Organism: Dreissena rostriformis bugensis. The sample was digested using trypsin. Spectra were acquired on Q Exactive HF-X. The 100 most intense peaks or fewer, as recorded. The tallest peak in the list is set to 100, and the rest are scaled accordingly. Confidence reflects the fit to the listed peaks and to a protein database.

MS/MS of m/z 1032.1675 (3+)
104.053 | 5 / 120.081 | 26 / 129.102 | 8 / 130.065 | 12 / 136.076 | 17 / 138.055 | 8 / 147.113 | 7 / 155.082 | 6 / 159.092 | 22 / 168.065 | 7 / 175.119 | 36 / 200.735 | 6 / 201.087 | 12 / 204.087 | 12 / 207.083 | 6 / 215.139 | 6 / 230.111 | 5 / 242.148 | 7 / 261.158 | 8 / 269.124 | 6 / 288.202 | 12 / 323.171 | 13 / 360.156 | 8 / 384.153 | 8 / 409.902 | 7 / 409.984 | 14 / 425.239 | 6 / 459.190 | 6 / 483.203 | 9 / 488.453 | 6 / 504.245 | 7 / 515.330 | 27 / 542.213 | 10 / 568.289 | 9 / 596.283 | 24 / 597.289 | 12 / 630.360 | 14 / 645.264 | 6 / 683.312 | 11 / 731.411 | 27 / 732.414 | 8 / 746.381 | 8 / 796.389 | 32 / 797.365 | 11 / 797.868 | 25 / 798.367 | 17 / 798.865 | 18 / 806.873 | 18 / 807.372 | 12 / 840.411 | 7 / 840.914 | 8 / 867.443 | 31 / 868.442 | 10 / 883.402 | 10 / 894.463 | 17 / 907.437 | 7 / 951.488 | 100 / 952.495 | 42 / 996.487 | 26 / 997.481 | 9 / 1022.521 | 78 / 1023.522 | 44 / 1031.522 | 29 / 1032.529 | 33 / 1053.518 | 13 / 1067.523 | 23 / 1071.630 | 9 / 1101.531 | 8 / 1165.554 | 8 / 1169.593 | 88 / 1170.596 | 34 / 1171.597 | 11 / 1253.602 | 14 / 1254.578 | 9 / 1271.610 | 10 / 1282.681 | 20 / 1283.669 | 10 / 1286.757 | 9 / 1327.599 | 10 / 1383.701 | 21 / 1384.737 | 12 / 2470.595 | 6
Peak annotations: 175.12 is y1+, 288.20 is y2+, 515.33 is y4+, 630.36 is y5+, 731.41 is y6+, 894.46 is y7+, 951.49 is y8+, 1022.52 is y9+, 1169.59 is y10+, 1282.68 is y11+, 201.09 is b2+, 883.40 is b8+, 996.49 is b9+, 1067.52 is b10+, 1253.60 is b11+, 215.14 is internal TL, 230.11 is internal QT, 261.16 is internal LF, 323.17 is internal PPQ, 483.20 is internal PPQC[Carbamidomethyl], 596.28 is internal PPQC[Carbamidomethyl]I, 120.08 is Imm-F, 136.08 is Imm-Y, 159.09 is Imm-W, 597.29 is internal PPQC[Carbamidomethyl]I 13C, 732.41 is y6+ 13C, 952.50 is y8+ 13C, 1023.52 is y9+ 13C, 1170.60 is y10+ 13C, 1171.60 is y10+ 13C2
Proposed peptide: AEPPQC[Carbamidomethyl]ISLAWSADGQTLFAGYTDNLIR, almost certain
Calculated mass: 3093.4866 Da
Intensity explained: 57%
Backbone bonds with an ion: 15 of 27
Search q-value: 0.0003
From protein: Small ribosomal subunit protein RACK1 (DPMN_025472, A0A9D4LPD0)
Protein positions: 277-304
Measured neutral mass: 3093.481 Da
Stretches of unproven order: A1-E2, P3-S8, S12-T17, N25-L26